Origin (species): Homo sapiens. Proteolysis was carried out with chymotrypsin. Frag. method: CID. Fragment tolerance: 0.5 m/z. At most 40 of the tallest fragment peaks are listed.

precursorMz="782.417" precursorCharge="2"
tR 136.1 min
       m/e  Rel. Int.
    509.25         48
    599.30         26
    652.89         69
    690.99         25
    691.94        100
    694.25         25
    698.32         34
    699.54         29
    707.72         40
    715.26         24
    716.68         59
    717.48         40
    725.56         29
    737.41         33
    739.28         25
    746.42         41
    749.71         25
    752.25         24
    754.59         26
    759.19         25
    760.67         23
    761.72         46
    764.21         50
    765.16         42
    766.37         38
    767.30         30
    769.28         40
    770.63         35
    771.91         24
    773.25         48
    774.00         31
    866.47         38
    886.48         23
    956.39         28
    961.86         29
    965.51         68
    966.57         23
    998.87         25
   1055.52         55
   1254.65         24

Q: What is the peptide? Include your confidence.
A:
1. IDLSGIVEEVKAQY | 99%

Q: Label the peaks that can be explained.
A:
509.25 → y4
737.41 → y6
866.47 → y7
965.51 → y8
599.30 → b6
698.32 → b7
956.39 → b9
1055.52 → b10
1254.65 → b12
691.94 → b13 2+
773.25 → p-H2O 2+
966.57 → y8 M+1

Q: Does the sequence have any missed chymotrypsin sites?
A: Number missed: 1, directly after L3.

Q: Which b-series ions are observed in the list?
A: b6, b7, b9, b10, b12 and b13.

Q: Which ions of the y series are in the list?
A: y4, y6, y7 and y8.